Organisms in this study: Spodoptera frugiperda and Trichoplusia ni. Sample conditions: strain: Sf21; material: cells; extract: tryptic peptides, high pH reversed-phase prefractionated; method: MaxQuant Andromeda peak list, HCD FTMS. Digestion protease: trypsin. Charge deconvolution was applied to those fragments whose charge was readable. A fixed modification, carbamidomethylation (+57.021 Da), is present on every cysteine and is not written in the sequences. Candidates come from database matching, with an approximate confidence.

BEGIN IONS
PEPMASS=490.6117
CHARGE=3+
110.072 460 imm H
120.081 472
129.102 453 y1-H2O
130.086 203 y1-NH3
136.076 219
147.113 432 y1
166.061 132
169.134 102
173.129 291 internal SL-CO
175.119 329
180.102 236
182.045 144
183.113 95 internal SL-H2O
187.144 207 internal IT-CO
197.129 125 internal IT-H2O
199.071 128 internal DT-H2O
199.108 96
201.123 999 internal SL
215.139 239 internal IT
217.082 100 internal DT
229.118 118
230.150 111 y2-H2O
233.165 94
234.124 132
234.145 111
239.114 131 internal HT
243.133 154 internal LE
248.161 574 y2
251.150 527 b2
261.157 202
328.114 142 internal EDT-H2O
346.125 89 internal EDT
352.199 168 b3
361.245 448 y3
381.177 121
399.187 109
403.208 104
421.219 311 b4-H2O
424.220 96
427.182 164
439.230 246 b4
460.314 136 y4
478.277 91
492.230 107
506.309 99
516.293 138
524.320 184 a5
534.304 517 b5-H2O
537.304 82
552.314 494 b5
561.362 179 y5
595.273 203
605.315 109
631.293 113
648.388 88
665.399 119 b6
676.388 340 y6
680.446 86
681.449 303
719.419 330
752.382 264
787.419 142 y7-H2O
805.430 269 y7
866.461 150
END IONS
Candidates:
#1 IHTSLLEDTVITK (99%)
Molecular formula: C65H112N16O22
Calculated monoisotopic mass: 1468.8137 Da
Precursor mass error: -0.3 ppm
Intensity explained: 64%
Measured neutral mass: 1468.813 Da